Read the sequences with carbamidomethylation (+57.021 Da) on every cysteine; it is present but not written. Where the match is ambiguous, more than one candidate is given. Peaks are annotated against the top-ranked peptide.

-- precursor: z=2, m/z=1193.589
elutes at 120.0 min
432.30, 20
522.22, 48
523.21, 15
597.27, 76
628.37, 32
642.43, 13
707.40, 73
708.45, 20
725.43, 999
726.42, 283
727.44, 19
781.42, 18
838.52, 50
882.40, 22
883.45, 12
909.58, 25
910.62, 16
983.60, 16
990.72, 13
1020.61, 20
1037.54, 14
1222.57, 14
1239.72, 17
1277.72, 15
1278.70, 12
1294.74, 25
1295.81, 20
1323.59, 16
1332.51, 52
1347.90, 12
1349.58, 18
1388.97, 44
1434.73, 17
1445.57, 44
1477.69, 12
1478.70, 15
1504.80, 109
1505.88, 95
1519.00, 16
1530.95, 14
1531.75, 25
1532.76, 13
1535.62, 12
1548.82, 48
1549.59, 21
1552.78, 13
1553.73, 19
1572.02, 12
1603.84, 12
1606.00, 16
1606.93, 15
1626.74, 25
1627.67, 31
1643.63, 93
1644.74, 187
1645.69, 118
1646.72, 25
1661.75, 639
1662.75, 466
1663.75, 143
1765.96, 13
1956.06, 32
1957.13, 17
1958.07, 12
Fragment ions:
* 432.30 = y4
* 628.37 = y6
* 707.40 = y7-H2O
* 725.43 = y7
* 726.42 = y7 isotope
* 838.52 = y8
* 882.40 = b7
* 883.45 = b7 isotope
* 909.58 = y9
* 910.62 = y9 isotope
* 1020.61 = y10-NH3
* 1294.74 = y12
* 1295.81 = y12 isotope
* 1332.51 = b11-NH3
* 1349.58 = b11
* 1504.80 = y14
* 1505.88 = y14 isotope
* 1531.75 = b13-NH3
* 1532.76 = b13-NH3 isotope
* 1548.82 = b13
* 1643.63 = b14-H2O
* 1644.74 = b14-NH3
* 1645.69 = b14-NH3 isotope
* 1661.75 = b14
* 1662.75 = b14 isotope
Suggested sequence: LNYDDCTPIQEQAIPPVLDGK (confident)
Modified residues: only the fixed ones
Chemical formula: C104H164N26O36S
Theoretical neutral mass: 2385.1522 Da
Explained intensity: 79%
Bonds covered: 8 of 20
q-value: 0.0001
Organism: Bdellovibrio bacteriovorus
Neutral mass: 2385.163 Da

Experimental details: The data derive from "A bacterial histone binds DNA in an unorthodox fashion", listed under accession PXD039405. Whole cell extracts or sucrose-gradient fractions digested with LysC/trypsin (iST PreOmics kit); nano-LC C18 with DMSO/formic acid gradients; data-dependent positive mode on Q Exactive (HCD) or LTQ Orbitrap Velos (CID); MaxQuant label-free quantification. Experimental condition: organism: Bdellovibrio bacteriovorus; material: cells; extract: sucrose gradient top fraction (soluble cytosolic proteins); method: LTQ Orbitrap Velos, CID, 120 min stepped gradient. Protein digestion was performed with trypsin. These are CID spectra. Fragments were measured at unit resolution, so match them within 0.5 m/z.